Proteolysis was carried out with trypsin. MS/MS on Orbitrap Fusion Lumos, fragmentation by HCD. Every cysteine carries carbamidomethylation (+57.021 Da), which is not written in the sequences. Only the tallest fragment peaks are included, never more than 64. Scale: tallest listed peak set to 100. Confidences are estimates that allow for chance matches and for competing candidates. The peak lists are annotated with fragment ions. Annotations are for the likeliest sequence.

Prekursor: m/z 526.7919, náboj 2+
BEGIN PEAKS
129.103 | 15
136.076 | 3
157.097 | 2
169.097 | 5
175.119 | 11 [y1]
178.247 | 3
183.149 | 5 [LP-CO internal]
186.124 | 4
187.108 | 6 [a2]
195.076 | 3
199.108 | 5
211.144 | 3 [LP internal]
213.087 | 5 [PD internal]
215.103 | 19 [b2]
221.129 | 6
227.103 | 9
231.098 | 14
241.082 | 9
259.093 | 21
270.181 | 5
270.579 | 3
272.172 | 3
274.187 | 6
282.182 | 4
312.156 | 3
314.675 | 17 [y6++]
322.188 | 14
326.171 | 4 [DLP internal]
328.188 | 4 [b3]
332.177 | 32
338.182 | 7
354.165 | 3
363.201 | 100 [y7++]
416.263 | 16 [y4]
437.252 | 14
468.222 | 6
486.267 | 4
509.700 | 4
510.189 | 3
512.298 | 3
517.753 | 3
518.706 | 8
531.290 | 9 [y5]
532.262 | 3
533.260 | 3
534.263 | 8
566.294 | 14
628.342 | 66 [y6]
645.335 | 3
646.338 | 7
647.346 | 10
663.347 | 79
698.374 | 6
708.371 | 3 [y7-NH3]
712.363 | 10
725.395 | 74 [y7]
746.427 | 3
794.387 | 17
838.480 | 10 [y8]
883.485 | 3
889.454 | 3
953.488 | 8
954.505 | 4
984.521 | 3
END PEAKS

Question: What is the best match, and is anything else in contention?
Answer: VDLPPDAVAR
Estimated probability: 0.99
Likely interfering peptide: EEMPEVYR, 2+, precursor 526.74. Ions: b2 = 259.093; y2 = 338.182; y3 = 437.252; y4 = 566.294; y5 = 663.347; y6 = 794.387